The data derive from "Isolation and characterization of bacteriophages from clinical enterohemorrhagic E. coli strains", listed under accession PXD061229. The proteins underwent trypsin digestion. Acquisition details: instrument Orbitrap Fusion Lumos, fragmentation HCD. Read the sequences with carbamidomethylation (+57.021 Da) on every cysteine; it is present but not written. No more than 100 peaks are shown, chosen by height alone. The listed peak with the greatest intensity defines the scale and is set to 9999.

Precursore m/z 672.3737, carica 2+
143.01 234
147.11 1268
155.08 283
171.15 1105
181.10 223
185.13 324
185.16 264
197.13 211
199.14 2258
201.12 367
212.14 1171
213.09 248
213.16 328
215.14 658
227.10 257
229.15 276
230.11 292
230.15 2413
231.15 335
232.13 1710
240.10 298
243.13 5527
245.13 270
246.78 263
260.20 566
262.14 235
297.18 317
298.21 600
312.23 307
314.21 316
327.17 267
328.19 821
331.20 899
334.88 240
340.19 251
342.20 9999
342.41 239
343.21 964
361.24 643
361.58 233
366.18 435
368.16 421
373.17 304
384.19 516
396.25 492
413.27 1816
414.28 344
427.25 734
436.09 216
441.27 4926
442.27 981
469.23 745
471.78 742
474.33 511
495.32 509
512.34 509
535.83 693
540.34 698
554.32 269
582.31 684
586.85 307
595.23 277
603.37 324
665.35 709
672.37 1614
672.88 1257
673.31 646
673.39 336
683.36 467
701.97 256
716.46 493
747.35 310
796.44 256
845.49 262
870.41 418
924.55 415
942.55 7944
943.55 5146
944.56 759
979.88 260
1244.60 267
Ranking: {"GDTKPELELTLK": "secure"}
Formula: C59H102N14O21
Measured neutral mass: 1342.733 Da
Identified fragments:
147.11  y1
260.20  y2
340.19  PEL internal
361.24  y3
384.19  b4-H2O
469.23  PELE internal
471.78  y8++
474.33  y4
535.83  y9++
582.31  PELEL internal
603.37  y5
672.37  precursor++
672.88  precursor++ isotope
683.36  PELELT internal
716.46  y6
845.49  y7
870.41  b8
924.55  y8-H2O
942.55  y8
943.55  y8 isotope
944.56  y8 2nd isotope